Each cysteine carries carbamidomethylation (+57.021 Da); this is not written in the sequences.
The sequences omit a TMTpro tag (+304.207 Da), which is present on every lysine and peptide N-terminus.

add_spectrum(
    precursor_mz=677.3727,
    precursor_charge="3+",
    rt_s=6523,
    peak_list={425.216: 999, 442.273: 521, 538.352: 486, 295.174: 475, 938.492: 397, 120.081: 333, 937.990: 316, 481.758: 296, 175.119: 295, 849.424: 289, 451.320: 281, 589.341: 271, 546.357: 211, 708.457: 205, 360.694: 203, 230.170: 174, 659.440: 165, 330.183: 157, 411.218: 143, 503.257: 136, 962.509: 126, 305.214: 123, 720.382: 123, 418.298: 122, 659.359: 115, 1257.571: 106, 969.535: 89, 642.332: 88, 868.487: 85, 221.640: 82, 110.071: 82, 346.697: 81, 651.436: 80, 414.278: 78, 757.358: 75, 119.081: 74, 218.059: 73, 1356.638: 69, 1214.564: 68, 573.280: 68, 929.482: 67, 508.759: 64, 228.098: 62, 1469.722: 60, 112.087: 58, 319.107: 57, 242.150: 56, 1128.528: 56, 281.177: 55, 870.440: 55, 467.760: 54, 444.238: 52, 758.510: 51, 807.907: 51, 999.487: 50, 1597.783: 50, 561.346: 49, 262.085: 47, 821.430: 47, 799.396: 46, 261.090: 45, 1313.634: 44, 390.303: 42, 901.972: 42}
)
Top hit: HFMELVTCGLSK
Certainty: 99%
Mods: only the fixed ones
Formula: C78[13C]14H150N18[15N]4O24S2
Monoisotopic mass: 2029.0986 Da
Mass error: -1.1 ppm
Intensity explained: 59%
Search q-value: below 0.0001
From protein: Small ribosomal subunit protein mS31 (MRPS31, Q92665)
Location: 349-360
Species: Homo sapiens
Order not shown by the fragments: none
What each peak is: 110.071 is H immonium, 120.081 is F immonium, 218.059 is internal CG, 221.640 is b1^2, 261.090 is internal ME, 262.085 is internal TC, 295.174 is b2^2, 305.214 is intact tag, 319.107 is internal TCG, 360.694 is b3^2, 414.278 is a1, 425.216 is b4^2, 442.273 is b1, 451.320 is y1, 481.758 is b5^2, 538.352 is y2, 561.346 is a2, 589.341 is b2, 651.436 is y3, 708.457 is y4, 720.382 is b3, 821.430 is a4, 849.424 is b4, 868.487 is y5, 962.509 is b5, 969.535 is y6
Probable second peptide in the scan: IQLVEEELDRAQER (3+), giving 175.119 is y1, 503.257 is y4, 546.357 is b2, 659.359 is y5, 659.440 is b3, 758.510 is b4

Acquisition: Species of origin: Homo sapiens. Protein cleavage by trypsin. Instrument: Orbitrap Exploris 480; fragmentation: HCD.